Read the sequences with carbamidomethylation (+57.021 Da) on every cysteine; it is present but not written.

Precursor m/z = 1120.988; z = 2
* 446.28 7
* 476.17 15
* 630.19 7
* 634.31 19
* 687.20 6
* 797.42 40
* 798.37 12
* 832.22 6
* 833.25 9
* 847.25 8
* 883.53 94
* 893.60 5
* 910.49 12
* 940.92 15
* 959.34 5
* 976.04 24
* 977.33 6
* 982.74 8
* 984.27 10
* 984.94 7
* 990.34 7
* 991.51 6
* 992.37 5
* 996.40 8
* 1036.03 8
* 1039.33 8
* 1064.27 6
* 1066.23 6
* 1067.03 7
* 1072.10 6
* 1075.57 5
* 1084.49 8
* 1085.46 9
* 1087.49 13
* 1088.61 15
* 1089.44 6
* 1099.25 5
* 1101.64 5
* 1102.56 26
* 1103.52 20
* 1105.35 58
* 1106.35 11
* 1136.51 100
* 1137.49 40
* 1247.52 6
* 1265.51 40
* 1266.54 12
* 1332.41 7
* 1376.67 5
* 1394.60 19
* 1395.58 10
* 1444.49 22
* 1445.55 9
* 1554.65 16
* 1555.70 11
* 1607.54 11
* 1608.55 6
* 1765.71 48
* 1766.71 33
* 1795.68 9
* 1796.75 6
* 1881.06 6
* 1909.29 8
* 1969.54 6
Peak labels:
ion	m/z
y3	446.28
b4	476.17
y5	634.31
b6	687.20
y6	797.42
y6 isotope	798.37
b7	847.25
y14 2+	883.53
y7	910.49
y15 2+	940.92
b8-NH3	959.34
y16 2+	984.27
y8	1039.33
b9	1105.35
b9 isotope	1106.35
y9	1136.51
y9 isotope	1137.49
y10-H2O	1247.52
y10	1265.51
y10 isotope	1266.54
y11-H2O	1376.67
y11	1394.60
y11 isotope	1395.58
b12	1444.49
b12 isotope	1445.55
y12	1554.65
y12 isotope	1555.70
b13	1607.54
b13 isotope	1608.55
y14	1765.71
y14 isotope	1766.71
b15	1795.68
b15 isotope	1796.75
Best candidate: LCSDPNCEEPEIYGMLWK, probability 0.99
Modifications: only the fixed ones
Backbone bonds with an ion: 12 of 17
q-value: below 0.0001
Precursor neutral mass: 2239.961 Da
Stretches of unproven order: L1-C2, P5-N6, G14-M15, L16-K18

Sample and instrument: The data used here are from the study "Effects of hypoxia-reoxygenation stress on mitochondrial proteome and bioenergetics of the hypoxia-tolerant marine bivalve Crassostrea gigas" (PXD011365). Sample origin: Magallana gigas. Experimental condition: material: gill mitochondria; extract: phosphoprotein-enriched mitochondrial proteins. Digestion: trypsin. Fragment m/z values are accurate only to about 0.5.